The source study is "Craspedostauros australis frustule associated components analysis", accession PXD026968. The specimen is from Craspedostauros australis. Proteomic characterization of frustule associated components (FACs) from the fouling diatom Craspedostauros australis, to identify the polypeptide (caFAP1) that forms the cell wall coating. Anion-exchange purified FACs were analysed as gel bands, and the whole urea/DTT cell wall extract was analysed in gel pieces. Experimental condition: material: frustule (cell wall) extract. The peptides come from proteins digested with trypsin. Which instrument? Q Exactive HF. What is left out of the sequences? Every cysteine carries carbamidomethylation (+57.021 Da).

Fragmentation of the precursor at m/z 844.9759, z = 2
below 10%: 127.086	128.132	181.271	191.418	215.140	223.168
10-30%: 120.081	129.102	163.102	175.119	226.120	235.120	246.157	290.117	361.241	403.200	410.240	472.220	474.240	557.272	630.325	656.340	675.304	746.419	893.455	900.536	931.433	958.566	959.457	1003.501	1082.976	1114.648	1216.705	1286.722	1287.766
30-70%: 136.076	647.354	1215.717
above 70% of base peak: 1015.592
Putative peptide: AAM[Oxidation]LATVGIVVPEFVR (0.99)
Modifications: oxidation on M3 | Error: +2.4 ppm | Explained intensity: 59% | Organism: Craspedostauros australis | Observed mass: 1687.937 Da | Order taken from the database: A1-M3, I9-V10, P12-V15
Assigned peaks:
ion	m/z
immonium F	120.081
y1	175.119
b3-CH4SO	226.120
b3	290.117
b4	403.200
b5-CH4SO	410.240
b5	474.240
b6-H2O	557.272
y5-NH3	630.325
y5	647.354
b7-H2O	656.340
y6	746.419
y8	958.566
y9	1015.592
y10	1114.648
y11	1215.717
y12	1286.722